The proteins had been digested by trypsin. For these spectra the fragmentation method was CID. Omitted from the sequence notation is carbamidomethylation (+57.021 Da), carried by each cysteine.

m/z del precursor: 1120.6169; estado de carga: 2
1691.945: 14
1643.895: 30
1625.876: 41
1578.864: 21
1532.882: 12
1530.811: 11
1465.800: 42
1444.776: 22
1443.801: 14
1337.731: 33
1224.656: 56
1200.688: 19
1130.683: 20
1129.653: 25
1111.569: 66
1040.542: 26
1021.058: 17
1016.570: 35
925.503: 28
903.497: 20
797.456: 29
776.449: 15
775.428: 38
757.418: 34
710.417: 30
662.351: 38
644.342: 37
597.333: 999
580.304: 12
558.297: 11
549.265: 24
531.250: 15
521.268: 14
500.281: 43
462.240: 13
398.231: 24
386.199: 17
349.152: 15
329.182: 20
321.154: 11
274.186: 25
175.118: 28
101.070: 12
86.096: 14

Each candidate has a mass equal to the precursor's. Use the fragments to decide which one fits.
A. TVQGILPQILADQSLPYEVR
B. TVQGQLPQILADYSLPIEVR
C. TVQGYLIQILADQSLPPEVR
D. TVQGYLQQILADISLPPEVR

C - TVQGYLIQILADQSLPPEVR. Count of matched b and y ions: 4 for A, 4 for B, 26 for C and 15 for D.

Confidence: near certain, 99%
Explained peaks: y5 at 597.333, y10 at 1111.569, y11 at 1224.656, y4 at 500.281, y13 at 1465.800, b15-H2O at 1625.876, b7 at 775.428, b6 at 662.351, b6-H2O at 644.342, b9 at 1016.570, b7-H2O at 757.418, y12 at 1337.731, b15 at 1643.895, y6 at 710.417, y7 at 797.456, y1 at 175.118, y8 at 925.503, y9 at 1040.542, y2 at 274.186, b10 at 1129.653, b5 at 549.265, y14 at 1578.864, b8 at 903.497, b3 at 329.182, b11 at 1200.688, b4 at 386.199, b5-H2O at 531.250, b13 at 1443.801, a5 at 521.268, L/I immonium at 86.096, y15 at 1691.945, y5-NH3 at 580.304, Q immonium at 101.070, b14 at 1530.811